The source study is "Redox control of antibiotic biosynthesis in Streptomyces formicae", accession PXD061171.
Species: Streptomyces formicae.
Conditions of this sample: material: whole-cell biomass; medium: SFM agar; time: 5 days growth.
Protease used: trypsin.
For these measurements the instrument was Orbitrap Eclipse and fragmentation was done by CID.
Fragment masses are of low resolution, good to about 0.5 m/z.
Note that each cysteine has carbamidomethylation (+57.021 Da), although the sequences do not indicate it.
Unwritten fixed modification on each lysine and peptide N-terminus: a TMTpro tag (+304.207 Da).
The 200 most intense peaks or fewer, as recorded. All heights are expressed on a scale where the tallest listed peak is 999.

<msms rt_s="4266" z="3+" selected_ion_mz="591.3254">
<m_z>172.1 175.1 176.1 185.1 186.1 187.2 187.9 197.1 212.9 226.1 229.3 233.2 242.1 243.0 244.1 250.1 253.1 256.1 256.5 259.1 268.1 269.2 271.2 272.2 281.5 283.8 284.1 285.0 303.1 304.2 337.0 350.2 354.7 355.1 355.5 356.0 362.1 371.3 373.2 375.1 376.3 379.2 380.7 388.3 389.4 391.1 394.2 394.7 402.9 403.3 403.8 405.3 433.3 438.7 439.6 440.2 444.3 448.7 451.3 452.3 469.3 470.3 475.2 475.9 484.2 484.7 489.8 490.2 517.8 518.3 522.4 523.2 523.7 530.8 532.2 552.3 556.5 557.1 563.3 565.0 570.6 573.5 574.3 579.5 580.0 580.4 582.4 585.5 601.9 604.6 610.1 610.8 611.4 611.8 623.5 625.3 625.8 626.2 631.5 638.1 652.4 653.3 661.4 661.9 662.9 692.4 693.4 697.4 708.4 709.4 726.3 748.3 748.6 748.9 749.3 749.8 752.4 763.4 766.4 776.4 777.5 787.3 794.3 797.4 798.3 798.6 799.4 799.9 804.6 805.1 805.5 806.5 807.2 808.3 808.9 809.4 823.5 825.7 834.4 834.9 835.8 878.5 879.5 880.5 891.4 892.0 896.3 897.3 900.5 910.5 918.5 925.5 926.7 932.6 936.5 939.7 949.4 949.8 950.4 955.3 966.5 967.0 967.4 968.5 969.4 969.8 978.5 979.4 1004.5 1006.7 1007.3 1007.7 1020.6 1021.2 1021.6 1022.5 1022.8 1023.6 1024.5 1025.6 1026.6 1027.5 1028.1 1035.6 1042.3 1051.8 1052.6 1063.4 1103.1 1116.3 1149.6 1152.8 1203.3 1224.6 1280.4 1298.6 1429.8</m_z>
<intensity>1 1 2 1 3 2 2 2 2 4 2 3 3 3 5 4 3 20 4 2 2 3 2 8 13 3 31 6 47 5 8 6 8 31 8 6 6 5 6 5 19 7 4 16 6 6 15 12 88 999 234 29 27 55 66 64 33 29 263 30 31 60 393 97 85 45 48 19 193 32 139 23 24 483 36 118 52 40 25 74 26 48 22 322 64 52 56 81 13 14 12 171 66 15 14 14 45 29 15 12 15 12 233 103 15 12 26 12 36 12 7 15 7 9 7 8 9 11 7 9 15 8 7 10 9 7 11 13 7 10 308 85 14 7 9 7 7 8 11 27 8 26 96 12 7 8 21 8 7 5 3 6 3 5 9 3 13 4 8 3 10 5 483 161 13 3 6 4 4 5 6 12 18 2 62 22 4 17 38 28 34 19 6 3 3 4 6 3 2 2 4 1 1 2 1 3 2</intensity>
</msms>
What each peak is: 403.3 [y4++], 405.3 [b5++], 433.3 [y1-H2O], 438.7 [y5++], 448.7 [b6++], 451.3 [y1], 452.3 [y1 iso1], 475.2 [b7-H2O++], 484.2 [b7++], 522.4 [y2], 523.2 [y2 iso1], 585.5 [parent-H2O+++], 625.8 [b9++], 661.4 [b10++], 708.4 [y3], 709.4 [y3 iso1], 805.5 [y4], 806.5 [y4 iso1], 878.5 [b6-H2O], 879.5 [b6-NH3], 880.5 [b6-NH3 iso1], 896.3 [b6], 897.3 [b6 iso1], 967.4 [b7], 968.5 [b7 iso1]
Top candidate: NFGEGSAPWAK, almost certain
Mods: only the fixed ones
Chemical formula: C69[13C]14H124N16[15N]4O22
Theoretical neutral mass: 1770.9550 Da
Backbone bonds with an ion: 6 of 10
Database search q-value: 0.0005
Stretches of unproven order: N1-G5